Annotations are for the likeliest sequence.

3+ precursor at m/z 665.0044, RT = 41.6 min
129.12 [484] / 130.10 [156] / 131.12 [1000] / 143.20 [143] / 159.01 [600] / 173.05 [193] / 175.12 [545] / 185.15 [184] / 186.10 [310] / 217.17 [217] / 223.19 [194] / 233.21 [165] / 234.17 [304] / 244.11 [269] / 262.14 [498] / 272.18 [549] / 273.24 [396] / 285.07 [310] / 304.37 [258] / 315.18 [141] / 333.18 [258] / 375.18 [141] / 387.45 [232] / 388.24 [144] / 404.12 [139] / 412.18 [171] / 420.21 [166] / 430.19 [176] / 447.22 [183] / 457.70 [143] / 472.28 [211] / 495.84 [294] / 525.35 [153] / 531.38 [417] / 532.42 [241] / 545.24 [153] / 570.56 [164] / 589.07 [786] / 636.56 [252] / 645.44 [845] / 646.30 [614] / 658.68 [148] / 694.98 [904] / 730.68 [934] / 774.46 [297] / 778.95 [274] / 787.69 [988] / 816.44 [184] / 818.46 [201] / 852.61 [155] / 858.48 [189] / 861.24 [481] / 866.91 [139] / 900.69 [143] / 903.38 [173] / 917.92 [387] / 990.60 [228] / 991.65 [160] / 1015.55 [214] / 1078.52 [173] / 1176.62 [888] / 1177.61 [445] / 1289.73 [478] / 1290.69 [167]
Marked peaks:
- a2, 131.12
- b2, 159.01
- y1, 175.12
- b4, 420.21
- y8²⁺, 495.84
- y14³⁺, 525.35
- y4, 531.38
- y10²⁺, 589.07
- y11²⁺, 645.44
- y12²⁺, 694.98
- y13²⁺, 730.68
- y6, 774.46
- y14²⁺, 787.69
- y15²⁺, 861.24
- y7, 903.38
- y16²⁺, 917.92
- y8, 990.60
- y8 isotope, 991.65
- y10, 1176.62
- y10 isotope, 1177.61
- y11, 1289.73
- y11 isotope, 1290.69
Possible identities:
  SANFNAVIGESEKDVKER, probability 99%
Monoisotopic mass: 1991.9912 Da; Precursor mass error: +0.1 ppm; Bond coverage: 12 of 17

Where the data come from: Sampled organism(s): Mycolicibacterium smegmatis. Sample details: material: whole cells; medium: Middlebrook 7H9; time: mid-exponential phase (OD600 0.8); genotype: nagA deletion mutant. Enzyme: trypsin. The instrument in this experiment was Orbitrap Fusion. Low-resolution MS/MS; allow 0.5 m/z on fragment masses.